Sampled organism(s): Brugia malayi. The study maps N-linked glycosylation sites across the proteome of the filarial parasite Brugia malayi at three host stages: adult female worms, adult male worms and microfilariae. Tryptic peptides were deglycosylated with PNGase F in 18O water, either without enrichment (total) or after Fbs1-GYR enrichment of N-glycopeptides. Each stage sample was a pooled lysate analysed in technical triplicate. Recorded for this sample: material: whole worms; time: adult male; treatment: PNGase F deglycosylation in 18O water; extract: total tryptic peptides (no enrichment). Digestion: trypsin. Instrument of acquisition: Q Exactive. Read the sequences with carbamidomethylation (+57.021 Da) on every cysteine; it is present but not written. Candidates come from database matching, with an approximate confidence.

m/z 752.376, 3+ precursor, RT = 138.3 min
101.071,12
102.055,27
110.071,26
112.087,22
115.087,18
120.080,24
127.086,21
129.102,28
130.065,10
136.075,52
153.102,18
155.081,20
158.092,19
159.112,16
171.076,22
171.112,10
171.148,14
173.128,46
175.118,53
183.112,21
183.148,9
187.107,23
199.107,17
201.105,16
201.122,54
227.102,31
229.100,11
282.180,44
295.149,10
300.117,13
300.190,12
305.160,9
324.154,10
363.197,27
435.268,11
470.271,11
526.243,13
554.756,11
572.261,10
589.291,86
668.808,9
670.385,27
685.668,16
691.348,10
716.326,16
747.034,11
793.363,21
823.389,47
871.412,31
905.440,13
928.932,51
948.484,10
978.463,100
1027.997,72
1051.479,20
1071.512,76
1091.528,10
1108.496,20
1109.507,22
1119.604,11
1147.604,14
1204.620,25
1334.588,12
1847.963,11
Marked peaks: 102.055 = immonium E, 112.087 = immonium R-NH3, 127.086 = int. PG-CO, 136.075 = immonium Y, 155.081 = int. PG, 158.092 = y1-NH3, 159.112 = int. SV-CO, 173.128 = a2, 175.118 = y1, 183.112 = b2-H2O, 187.107 = int. SV, 199.107 = int. PE-CO, 201.105 = int. PM-CO, 201.122 = b2, 227.102 = int. PE, 229.100 = int. PM, 282.180 = b3-H2O, 295.149 = y5^2+, 300.190 = b3, 324.154 = int. PPE, 363.197 = y3, 470.271 = int. VVDR, 526.243 = y9^2+, 554.756 = y10^2+, 572.261 = y5-NH3, 589.291 = y5, 670.385 = b6, 685.668 = y19^3+, 716.326 = y13^2+, 793.363 = y15^2+, 823.389 = y7, 871.412 = y16^2+, 928.932 = y17^2+, 978.463 = y18^2+, 1027.997 = y19^2+, 1051.479 = y9, 1071.512 = y20^2+, 1108.496 = y10, 1109.507 = y10 isotope, 1119.604 = a11, 1147.604 = b11, 1204.620 = b12, 1334.588 = y12
Proposed peptide: ISVVDRPGPPEGPMAYPETSR
Assignment confidence: 0.99
Modified residues: none; Elemental formula: C98H155N27O32S; Calculated mass: 2254.1052 Da; Bonds covered: 14 of 20; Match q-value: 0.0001; Protein: non-specific serine/threonine protein kinase (bma-unc-22, A0A0K0JSP5); Location: 4135-4155; Measured neutral mass: 2254.106 Da; Residues whose order the peaks leave open: P7-G8, P10-E11, P13-M14, A15-Y16, P17-E18, T19-S20